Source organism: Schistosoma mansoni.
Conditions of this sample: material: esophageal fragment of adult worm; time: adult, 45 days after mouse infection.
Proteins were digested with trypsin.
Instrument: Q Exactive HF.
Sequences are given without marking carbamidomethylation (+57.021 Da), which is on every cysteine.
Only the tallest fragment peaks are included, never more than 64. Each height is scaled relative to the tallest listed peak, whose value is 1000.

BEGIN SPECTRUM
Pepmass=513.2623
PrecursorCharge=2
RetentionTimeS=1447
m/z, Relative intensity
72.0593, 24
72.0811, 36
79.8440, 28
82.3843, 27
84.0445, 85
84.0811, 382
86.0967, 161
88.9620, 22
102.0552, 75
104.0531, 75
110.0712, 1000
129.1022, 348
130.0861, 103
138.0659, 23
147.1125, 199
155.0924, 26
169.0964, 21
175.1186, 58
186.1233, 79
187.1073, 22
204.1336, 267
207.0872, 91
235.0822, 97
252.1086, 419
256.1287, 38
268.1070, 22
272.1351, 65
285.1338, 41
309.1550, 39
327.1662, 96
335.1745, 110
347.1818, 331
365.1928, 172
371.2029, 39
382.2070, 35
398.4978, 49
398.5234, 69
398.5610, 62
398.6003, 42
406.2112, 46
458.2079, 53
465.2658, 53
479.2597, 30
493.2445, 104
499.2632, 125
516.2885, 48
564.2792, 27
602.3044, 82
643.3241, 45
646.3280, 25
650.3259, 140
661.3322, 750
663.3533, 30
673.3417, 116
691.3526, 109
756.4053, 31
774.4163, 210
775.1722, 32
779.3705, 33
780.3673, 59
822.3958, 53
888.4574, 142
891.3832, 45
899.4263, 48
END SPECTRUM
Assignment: HNLPASAMGK
ID confidence: secure
Formula: C43H72N14O13S
Monoisotopic mass: 1024.5124 Da
Precursor mass error: -2.3 ppm
Order not shown by the fragments: none
Ion assignments: 84.0811 (imm K-NH3), 86.0967 (imm L/I), 104.0531 (imm M), 110.0712 (imm H), 129.1022 (y1-H2O), 130.0861 (y1-NH3), 147.1125 (y1), 169.0964 (internal-PA), 186.1233 (y2-H2O), 187.1073 (y2-NH3), 204.1336 (y2), 235.0822 (b2-NH3), 252.1086 (b2), 256.1287 (internal-PAS), 327.1662 (internal-PASA), 335.1745 (y3), 347.1818 (b3-H2O), 365.1928 (b3), 406.2112 (y4), 458.2079 (internal-PASAM), 493.2445 (y5), 564.2792 (y6), 602.3044 (b6-H2O), 643.3241 (y7-H2O), 661.3322 (y7), 663.3533 (a7), 673.3417 (b7-H2O), 691.3526 (b7), 756.4053 (y8-H2O), 774.4163 (y8), 822.3958 (b8), 888.4574 (y9)
Likely co-fragmented peptide: RDVQKEEGEAFAR (3+), giving 175.1186 (y1), 272.1351 (b2), 371.2029 (b3), 499.2632 (b4), 650.3259 (y6), 779.3705 (y7)